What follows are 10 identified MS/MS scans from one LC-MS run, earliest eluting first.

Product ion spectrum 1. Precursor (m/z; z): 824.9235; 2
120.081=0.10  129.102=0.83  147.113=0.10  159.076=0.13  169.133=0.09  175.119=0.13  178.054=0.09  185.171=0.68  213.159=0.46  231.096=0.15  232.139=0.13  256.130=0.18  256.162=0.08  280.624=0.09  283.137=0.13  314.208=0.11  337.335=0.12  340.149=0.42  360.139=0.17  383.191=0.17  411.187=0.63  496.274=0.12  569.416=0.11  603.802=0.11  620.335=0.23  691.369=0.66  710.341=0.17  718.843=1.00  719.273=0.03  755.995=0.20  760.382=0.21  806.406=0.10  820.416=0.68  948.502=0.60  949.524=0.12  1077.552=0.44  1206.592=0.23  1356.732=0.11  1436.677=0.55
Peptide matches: {"VITEEEKEASTSIGR": "secure, 99%"}
Elemental formula: C68H117N19O28
Bond coverage: 10 of 14
Residues whose order the peaks leave open: V1-I2, S10-I13
Assigned peaks:
175.119  y1
232.139  y2
620.335  y6
691.369  y7
820.416  y8
948.502  y9
1077.552  y10
1206.592  y11
603.802  y11²⁺
1436.677  y13
718.843  y13²⁺
213.159  b2
314.208  b3
710.341  y13-NH3²⁺
159.076  int AS
231.096  int TE
360.139  int TEE

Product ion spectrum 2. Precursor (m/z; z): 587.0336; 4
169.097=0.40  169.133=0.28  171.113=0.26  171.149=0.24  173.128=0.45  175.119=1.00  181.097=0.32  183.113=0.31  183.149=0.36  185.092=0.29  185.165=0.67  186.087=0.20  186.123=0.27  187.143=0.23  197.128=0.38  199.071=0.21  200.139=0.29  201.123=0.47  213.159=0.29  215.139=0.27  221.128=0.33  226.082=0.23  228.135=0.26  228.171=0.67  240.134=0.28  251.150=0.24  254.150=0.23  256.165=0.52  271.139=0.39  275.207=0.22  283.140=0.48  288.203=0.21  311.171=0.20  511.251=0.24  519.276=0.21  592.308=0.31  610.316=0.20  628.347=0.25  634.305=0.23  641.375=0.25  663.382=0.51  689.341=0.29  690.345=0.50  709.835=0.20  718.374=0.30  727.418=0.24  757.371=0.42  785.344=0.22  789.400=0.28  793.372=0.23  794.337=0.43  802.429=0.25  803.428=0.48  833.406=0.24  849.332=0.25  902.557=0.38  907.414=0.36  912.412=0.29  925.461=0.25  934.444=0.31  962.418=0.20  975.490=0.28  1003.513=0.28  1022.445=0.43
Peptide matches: {"ENLKPVC[+57.0215]SPANLDLC[+57.0215]DDEKK": "probable, 90%"}
Elemental formula: C97H161N27O36S2
Bond coverage: 6 of 19
Residues whose order the peaks leave open: E1-L12, D17-E18
Assigned peaks:
275.207  y2
519.276  y4
634.305  y5
794.337  y6
907.414  y7
1022.445  y8
226.082  b2-H2O
663.382  b6-H2O

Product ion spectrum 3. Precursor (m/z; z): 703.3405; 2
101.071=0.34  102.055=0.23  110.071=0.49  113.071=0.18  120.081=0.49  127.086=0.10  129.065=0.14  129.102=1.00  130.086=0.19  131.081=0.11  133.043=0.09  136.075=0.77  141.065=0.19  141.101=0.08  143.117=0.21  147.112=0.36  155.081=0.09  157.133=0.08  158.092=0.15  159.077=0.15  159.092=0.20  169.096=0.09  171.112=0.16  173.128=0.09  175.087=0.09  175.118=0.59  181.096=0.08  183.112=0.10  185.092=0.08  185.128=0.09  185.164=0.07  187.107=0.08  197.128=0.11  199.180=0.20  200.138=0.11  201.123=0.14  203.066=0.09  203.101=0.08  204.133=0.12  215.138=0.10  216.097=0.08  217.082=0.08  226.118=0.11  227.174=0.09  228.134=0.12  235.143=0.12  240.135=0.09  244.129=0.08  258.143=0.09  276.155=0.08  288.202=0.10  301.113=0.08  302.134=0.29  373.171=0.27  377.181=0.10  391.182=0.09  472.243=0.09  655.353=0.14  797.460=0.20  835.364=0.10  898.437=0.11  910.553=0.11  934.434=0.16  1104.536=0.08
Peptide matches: {"SDVAVVSEVEDKE": "probable, 90%"}
Elemental formula: C58H96N14O26
Bond coverage: 7 of 12
Residues whose order the peaks leave open: S1-D2, S7-E10, K12-E13
Assigned peaks:
276.155  y2
391.182  y3
835.364  y7
934.434  y8
1104.536  y10
203.066  b2
302.134  b3
373.171  b4
472.243  b5
258.143  y2-H2O
102.055  immonium E

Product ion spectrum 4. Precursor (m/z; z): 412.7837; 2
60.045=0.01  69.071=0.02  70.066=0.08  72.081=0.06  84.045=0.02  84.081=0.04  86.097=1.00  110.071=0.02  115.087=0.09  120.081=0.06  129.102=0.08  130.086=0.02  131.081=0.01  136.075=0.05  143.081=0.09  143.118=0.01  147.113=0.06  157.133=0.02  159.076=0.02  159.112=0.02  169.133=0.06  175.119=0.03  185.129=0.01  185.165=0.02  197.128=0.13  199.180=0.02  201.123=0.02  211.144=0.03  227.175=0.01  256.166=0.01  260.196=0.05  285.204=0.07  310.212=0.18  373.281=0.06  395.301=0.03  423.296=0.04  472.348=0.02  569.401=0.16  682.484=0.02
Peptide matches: {"AAIPVLLK": "secure, 99%"}
Elemental formula: C40H73N9O9
Bond coverage: 6 of 7
Residues whose order the peaks leave open: none
Assigned peaks:
147.113  y1
260.196  y2
373.281  y3
472.348  y4
569.401  y5
285.204  y5²⁺
682.484  y6
143.081  b2
256.166  b3
129.102  y1-H2O
130.086  y1-NH3
115.087  a2
157.133  int AI-CO
169.133  int PV-CO
185.129  int AI
197.128  int PV
199.180  int LL-CO
211.144  int IP
227.175  int LL
310.212  int IPV
423.296  int IPVL
70.066  immonium P
72.081  immonium V
84.081  immonium K-NH3
86.097  immonium L/I

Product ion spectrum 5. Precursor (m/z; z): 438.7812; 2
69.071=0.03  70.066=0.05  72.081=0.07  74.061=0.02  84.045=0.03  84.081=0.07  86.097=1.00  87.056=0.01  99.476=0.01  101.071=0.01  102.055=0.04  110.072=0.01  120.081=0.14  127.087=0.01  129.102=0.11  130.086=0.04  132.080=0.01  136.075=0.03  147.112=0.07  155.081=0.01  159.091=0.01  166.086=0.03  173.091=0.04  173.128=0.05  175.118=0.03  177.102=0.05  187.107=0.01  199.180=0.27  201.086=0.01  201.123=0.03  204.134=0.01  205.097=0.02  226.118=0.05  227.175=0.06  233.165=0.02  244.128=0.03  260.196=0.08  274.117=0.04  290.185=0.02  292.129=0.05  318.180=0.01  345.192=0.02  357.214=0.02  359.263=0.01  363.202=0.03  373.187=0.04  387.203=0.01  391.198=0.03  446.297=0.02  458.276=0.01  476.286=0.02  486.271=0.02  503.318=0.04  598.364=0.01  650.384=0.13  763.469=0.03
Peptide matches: {"ILFGSVLK": "secure, 99%"}
Elemental formula: C43H73N9O10
Bond coverage: 7 of 7
Residues whose order the peaks leave open: none
Assigned peaks:
147.112  y1
260.196  y2
359.263  y3
446.297  y4
503.318  y5
650.384  y6
763.469  y7
227.175  b2
129.102  y1-H2O
130.086  y1-NH3
199.180  a2
177.102  int FG-CO
187.107  int SV
205.097  int FG
226.118  int GSV-H2O
244.128  int GSV
274.117  int FGS-H2O
292.129  int FGS
318.180  int LFG
357.214  int GSVL
391.198  int FGSV
72.081  immonium V
84.081  immonium K-NH3
86.097  immonium L/I
120.081  immonium F

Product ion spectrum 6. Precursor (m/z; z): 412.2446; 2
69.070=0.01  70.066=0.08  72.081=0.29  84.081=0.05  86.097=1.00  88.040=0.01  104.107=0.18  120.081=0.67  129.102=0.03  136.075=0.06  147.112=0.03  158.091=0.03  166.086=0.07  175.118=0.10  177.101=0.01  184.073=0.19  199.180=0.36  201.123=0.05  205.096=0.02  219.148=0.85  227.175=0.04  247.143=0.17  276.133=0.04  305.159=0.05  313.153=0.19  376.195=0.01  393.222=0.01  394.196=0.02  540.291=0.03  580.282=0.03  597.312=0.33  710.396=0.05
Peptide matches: {"LIGFAFR": "secure, 99%"}
Elemental formula: C41H62N10O8
Bond coverage: 5 of 6
Residues whose order the peaks leave open: A5-F6
Assigned peaks:
175.118  y1
393.222  y3
540.291  y4
597.312  y5
710.396  y6
227.175  b2
158.091  y1-NH3
305.159  y2-NH3
376.195  y3-NH3
580.282  y5-NH3
199.180  a2
177.101  int GF-CO
205.096  int GF
276.133  int GFA
86.097  immonium L/I
120.081  immonium F

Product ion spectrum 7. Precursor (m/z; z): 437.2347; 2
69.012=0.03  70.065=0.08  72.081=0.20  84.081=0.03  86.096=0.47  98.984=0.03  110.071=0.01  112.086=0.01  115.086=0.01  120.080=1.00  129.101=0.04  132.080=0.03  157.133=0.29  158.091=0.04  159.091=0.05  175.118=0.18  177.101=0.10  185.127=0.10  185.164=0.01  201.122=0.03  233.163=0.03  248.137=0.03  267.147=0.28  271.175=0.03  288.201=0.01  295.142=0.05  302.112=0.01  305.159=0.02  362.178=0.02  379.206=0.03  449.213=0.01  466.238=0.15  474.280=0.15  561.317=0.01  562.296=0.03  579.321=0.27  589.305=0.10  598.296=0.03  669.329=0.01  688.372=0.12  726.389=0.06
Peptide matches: {"FFLSGFR": "secure, 99%"}
Elemental formula: C44H60N10O9
Bond coverage: 5 of 6
Residues whose order the peaks leave open: G5-F6
Assigned peaks:
175.118  y1
379.206  y3
466.238  y4
579.321  y5
726.389  y6
295.142  b2
158.091  y1-NH3
305.159  y2-NH3
362.178  y3-NH3
449.213  y4-NH3
562.296  y5-NH3
267.147  a2
201.122  int LS
86.096  immonium L/I
112.086  immonium R-NH3
120.080  immonium F

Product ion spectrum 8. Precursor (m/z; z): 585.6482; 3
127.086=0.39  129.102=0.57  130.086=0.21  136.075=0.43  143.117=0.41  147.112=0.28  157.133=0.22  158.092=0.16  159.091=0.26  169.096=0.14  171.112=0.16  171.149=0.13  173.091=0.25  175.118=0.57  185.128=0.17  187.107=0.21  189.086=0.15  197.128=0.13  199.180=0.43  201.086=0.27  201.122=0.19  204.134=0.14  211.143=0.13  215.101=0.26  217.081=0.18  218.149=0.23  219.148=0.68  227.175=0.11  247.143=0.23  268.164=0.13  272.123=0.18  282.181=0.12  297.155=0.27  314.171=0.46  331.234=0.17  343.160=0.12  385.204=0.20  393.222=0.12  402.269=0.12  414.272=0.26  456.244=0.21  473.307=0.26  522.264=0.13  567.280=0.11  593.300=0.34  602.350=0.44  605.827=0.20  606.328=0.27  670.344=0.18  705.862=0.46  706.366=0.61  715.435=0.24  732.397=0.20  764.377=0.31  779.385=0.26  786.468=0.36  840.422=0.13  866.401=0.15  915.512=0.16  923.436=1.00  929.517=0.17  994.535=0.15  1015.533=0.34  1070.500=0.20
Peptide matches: {"VDVVNGANAEAIEAAIAK": "secure, 99%"}
Elemental formula: C75H127N21O27
Bond coverage: 11 of 17
Residues whose order the peaks leave open: V1-D2, V4-A9
Assigned peaks:
147.112  y1
218.149  y2
331.234  y3
402.269  y4
473.307  y5
602.350  y6
715.435  y7
786.468  y8
915.512  y9
215.101  b2
314.171  b3
840.422  b9
129.102  y1-H2O
130.086  y1-NH3
201.122  y2-NH3
605.827  y13-H2O²⁺
567.280  b6-NH3
187.107  a2
272.123  int AEA
385.204  int AEAI
606.328  y13-H2O²⁺ isotope

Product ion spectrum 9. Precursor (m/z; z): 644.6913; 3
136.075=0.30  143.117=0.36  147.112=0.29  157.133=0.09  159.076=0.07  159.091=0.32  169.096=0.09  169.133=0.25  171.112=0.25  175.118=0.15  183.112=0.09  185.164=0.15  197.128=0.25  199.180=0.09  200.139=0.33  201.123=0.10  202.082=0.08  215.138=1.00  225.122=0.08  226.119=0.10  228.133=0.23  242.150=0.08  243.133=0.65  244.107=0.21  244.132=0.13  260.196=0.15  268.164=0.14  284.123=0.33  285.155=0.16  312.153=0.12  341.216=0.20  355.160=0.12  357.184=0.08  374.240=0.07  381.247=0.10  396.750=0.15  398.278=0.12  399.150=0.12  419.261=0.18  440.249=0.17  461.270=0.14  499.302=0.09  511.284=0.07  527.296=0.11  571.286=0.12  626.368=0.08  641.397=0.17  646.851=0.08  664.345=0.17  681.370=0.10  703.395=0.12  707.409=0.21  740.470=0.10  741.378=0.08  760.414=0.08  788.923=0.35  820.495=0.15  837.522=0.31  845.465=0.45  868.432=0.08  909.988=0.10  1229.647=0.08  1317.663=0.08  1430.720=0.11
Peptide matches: {"LELGNLQSVRDFVSNLK": "secure, 99%"}
Elemental formula: C85H142N24O27
Bond coverage: 11 of 16
Residues whose order the peaks leave open: Q7-D11, F12-V13
Assigned peaks:
147.112  y1
260.196  y2
374.240  y3
461.270  y4
707.409  y6
646.851  y11²⁺
703.395  y12²⁺
760.414  y13²⁺
788.923  y14²⁺
845.465  y15²⁺
909.988  y16²⁺
243.133  b2
225.122  b2-H2O
215.138  a2
285.155  int LGN

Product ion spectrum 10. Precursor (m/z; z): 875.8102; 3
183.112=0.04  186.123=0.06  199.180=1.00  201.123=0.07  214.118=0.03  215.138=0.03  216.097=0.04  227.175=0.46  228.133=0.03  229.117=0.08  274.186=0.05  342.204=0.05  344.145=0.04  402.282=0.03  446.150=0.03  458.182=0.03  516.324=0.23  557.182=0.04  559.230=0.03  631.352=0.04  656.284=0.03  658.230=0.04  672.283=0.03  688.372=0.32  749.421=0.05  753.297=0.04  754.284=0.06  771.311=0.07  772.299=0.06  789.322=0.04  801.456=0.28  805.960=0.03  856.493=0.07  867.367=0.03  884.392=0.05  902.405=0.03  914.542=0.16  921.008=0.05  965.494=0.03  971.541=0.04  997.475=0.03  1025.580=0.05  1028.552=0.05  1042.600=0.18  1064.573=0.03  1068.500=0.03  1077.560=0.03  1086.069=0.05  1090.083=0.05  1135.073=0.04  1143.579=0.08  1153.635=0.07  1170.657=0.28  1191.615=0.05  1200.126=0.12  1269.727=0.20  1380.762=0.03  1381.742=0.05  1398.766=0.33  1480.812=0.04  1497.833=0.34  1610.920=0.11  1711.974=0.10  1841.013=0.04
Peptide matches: {"IILDDNTETIVEVQQLLGDNKVR": "secure, 99%"}
Elemental formula: C113H193N31O40
Bond coverage: 20 of 22
Residues whose order the peaks leave open: V22-R23
Assigned peaks:
274.186  y2
402.282  y3
516.324  y4
631.352  y5
688.372  y6
801.456  y7
914.542  y8
1042.600  y9
1170.657  y10
1269.727  y11
1398.766  y12
1497.833  y13
749.421  y13²⁺
1610.920  y14
805.960  y14²⁺
1711.974  y15
856.493  y15²⁺
1841.013  y16
921.008  y16²⁺
971.541  y17²⁺
1028.552  y18²⁺
1086.069  y19²⁺
1143.579  y20²⁺
1200.126  y21²⁺
227.175  b2
1025.580  y9-NH3
1153.635  y10-NH3
1380.762  y12-H2O
1381.742  y12-NH3
1480.812  y13-NH3
1077.560  y19-NH3²⁺
1135.073  y20-NH3²⁺
1191.615  y21-NH3²⁺
997.475  b9-H2O
199.180  a2
201.123  int LD-CO
215.138  int TI
216.097  int NT
228.133  int VQ
229.117  int LD
342.204  int ILD
344.145  int LDD
446.150  int DDNT

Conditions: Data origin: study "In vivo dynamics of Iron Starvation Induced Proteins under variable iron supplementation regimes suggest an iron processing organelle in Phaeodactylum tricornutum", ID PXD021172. The sample analysed here came from Phaeodactylum tricornutum. Cleavage enzyme: trypsin. The instrument used was Q Exactive Plus.